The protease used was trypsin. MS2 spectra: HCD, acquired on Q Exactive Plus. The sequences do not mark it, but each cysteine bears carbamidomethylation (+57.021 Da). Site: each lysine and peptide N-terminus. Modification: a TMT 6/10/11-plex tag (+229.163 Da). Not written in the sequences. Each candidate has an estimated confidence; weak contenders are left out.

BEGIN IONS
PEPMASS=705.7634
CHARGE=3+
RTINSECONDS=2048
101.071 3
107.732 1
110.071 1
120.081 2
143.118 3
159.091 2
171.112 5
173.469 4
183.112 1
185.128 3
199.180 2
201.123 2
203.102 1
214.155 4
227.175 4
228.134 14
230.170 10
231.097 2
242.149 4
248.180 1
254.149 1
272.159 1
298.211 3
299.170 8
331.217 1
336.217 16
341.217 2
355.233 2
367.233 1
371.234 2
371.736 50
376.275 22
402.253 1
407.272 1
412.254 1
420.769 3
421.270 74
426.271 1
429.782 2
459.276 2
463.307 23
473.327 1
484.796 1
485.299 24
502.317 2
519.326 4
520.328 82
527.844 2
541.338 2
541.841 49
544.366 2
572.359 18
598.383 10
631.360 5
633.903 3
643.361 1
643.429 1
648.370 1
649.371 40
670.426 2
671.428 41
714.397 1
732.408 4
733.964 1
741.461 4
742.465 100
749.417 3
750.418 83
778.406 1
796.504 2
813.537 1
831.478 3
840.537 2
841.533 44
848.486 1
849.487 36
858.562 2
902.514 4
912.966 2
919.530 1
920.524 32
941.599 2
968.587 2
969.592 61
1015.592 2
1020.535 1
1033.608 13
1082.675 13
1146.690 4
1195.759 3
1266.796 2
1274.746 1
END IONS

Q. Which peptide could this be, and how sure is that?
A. TAGLVAVQILAVTEGSK, probability 99%

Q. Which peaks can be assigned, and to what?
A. y1 at 376.275, y2 at 463.307, y3 at 520.328, y4 at 649.371, y5 at 750.418, y6 at 849.487, y7 at 920.524, y8 at 1033.608, y9 at 1146.690, y10 at 1274.746, b1 at 331.217, b2 at 402.253, b3 at 459.276, b4 at 572.359, b5 at 671.428, b6 at 742.465, b7 at 841.533, b8 at 969.592, b9 at 1082.675, b10 at 1195.759, b11 at 1266.796, y3-H2O at 502.317, y4-H2O at 631.360, y5-H2O at 732.408, y6-H2O at 831.478, y7-H2O at 902.514, y8-H2O at 1015.592, a4 at 544.366, a5 at 643.429, a7 at 813.537, a8 at 941.599, internal GL-CO at 143.118, internal GL at 171.112, internal VT-H2O at 183.112, internal LA at 185.128, internal IL-CO at 199.180, internal VT at 201.123, internal TE-CO at 203.102, internal QI-CO at 214.155, internal IL at 227.175, internal VQ at 228.134, internal TE at 231.097, internal QI at 242.149, internal AVT-H2O at 254.149, internal AVT at 272.159, internal ILA at 298.211, internal AVQ at 299.170, internal VQI at 341.217, internal QIL at 355.233, internal AVQI at 412.254, internal QILA at 426.271, imm. Q at 101.071, tag ion at 230.170

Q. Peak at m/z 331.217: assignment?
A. The peak at m/z 331.217 is the ion b1, which here means the first residue (T), charge 1+.

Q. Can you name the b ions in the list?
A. b1, b2, b3, b4, b5, b6, b7, b8, b9, b10 and b11.

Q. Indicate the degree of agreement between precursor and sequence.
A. Using the theoretical m/z of 705.7645, one obtains an error of -1.5 ppm.